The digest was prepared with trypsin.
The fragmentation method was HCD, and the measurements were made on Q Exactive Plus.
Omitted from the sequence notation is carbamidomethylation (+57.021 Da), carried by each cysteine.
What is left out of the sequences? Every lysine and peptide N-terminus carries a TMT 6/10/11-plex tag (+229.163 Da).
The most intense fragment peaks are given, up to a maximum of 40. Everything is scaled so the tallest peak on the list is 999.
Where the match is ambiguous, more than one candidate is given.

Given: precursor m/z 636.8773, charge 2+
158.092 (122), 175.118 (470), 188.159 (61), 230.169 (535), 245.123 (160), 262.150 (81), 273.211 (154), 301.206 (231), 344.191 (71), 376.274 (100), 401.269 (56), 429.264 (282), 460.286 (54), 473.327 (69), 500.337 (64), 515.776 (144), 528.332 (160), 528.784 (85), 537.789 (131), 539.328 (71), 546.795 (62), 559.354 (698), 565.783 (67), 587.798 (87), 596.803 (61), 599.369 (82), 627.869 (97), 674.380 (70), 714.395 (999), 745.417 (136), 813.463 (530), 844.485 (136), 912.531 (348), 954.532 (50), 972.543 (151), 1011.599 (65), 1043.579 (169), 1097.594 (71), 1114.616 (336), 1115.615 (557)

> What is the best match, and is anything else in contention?
AQVADVVVSR [0.99]

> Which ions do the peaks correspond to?
158.092 y1-NH3+ | 175.118 y1+ | 230.169 tag ion | 245.123 y2-NH3+ | 262.150 y2+ | 273.211 a1+ | 301.206 b1+ | 344.191 y3-NH3+ | 401.269 a2+ | 429.264 b2+ | 460.286 y4+ | 500.337 a3+ | 528.332 b3+ | 559.354 y5+ | 599.369 b4+ | 627.869 precursor-H2O++ | 674.380 y6+ | 714.395 b5+ | 745.417 y7+ | 813.463 b6+ | 844.485 y8+ | 912.531 b7+ | 954.532 y9-H2O+ | 972.543 y9+ | 1011.599 b8+

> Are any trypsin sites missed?
None were missed.

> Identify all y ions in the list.
y1, y2, y4, y5, y6, y7, y8 and y9.

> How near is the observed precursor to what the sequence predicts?
Calculation gives m/z 636.8773, hence an error of 0.0 ppm.

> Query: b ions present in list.
b1, b2, b3, b4, b5, b6, b7 and b8.